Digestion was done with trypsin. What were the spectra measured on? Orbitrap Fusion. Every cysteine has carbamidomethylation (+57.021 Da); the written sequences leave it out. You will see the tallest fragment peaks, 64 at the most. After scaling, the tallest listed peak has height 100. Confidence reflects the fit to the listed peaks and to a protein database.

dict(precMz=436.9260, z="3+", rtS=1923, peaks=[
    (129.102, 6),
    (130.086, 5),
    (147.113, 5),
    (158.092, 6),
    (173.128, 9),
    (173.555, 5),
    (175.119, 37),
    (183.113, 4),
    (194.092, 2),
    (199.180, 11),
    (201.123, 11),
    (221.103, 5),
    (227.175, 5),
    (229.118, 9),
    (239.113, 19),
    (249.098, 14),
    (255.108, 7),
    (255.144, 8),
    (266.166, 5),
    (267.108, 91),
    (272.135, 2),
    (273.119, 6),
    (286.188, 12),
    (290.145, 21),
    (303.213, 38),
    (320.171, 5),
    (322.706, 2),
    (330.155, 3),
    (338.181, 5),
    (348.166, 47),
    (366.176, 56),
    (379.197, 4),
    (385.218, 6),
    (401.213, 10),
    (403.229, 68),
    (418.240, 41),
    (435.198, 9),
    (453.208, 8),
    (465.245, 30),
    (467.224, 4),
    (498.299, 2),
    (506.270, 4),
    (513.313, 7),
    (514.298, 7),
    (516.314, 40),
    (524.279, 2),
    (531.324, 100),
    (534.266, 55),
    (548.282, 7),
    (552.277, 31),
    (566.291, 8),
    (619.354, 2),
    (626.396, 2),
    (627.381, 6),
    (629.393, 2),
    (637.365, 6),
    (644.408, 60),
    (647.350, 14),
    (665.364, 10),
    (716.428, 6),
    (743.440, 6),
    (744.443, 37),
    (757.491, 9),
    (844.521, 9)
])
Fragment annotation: y4 = 531.324, b2 = 267.108, y5 = 644.408, b3 = 366.176, b5-18 = 534.266, b3-18 = 348.166, y3 = 418.240, y2 = 303.213, b5 = 552.277, b4 = 465.245, a2 = 239.113, b2-18 = 249.098, b6-18 = 647.350, y2-17 = 286.188, SL internal = 201.123, LL-28 internal = 199.180, y3-17 = 401.213, b6 = 665.364, y6 = 757.491, EV internal = 229.118, y7 = 844.521, SL-28 internal = 173.128, y4-17 = 514.298, y4-18 = 513.313, y1-18 = 129.102, a6 = 637.365, LDR internal = 385.218, y5-17 = 627.381, LL internal = 227.175, a3 = 338.181, y4(2+) = 266.166, y1 = 147.113, y1-17 = 130.086, SL-18 internal = 183.113, a5 = 524.279, y5(2+) = 322.706, y5-18 = 626.396, DR internal = 272.135, LLDR internal = 498.299
Candidate sequences:
#1 HEVVSLLLDRK [very high]
Molecular formula: C58H101N17O17
Monoisotopic mass: 1307.7561 Da
Bond coverage: 9 of 10
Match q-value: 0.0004
Residues the ladder does not order: H1-E2